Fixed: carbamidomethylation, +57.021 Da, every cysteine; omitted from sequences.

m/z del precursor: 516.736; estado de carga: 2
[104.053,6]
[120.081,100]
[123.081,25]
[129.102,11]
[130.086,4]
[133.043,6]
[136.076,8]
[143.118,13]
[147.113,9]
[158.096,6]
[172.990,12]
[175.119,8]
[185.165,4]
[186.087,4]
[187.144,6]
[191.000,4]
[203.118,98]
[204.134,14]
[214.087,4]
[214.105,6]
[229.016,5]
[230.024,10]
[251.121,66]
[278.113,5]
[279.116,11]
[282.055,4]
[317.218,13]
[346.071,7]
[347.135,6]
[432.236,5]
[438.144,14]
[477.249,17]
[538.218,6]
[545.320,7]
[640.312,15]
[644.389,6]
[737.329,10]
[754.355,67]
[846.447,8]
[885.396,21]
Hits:
1. FMNYCLGK, near certain, 99%
Theoretical neutral mass: 1031.4569 Da
Intensity explained: 61%
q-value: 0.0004
Measured neutral mass: 1031.457 Da
Peak labels: imm F 120.081, y6 754.355, a2 251.121, y7 885.396, y4 477.249, y5 640.312, internal NYC 438.144, y2 204.134, y3 317.218, y1-H2O 129.102, b2 279.116, y6-NH3 737.329, y1 147.113, imm Y 136.076, imm C(cam) 133.043, imm M 104.053, internal NY 278.113, y1-NH3 130.086

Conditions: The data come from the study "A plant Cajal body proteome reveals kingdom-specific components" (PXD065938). Derived from Nicotiana benthamiana. Sample conditions: material: leaf; extract: streptavidin-enriched biotinylated proteins; treatment: biotin labelling; method: Q Exactive HF, top7; pooled peak list. Protease: trypsin. The software merged each recognised isotope cluster into one peak at charge 1.